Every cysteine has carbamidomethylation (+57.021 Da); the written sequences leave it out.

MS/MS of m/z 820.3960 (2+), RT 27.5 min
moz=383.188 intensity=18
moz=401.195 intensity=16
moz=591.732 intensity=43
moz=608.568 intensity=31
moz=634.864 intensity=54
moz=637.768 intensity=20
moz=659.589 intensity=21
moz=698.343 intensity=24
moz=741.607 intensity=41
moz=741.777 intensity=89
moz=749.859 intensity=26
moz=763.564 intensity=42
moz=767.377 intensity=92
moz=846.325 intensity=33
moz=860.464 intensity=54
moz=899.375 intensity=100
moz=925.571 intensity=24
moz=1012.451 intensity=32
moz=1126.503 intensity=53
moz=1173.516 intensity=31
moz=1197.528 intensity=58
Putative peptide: ISELANISYDSANDK (probable)
Modified residues: none; Molecular formula: C69H110N18O28; Monoisotopic mass: 1638.7737 Da; Precursor mass error: +2.3 ppm; Bonds covered: 4 of 14; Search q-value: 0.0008; Observed mass: 1638.777 Da
Identified fragments: 899.375 is y8, 1012.451 is y9, 1126.503 is y10, 1197.528 is y11

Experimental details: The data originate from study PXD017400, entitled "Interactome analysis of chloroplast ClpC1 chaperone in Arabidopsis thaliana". Organism of origin: Arabidopsis thaliana. Recorded for this sample: material: rosette leaf, StrepTactin affinity eluate. The digestion used trypsin. Spectrometer: Q Exactive.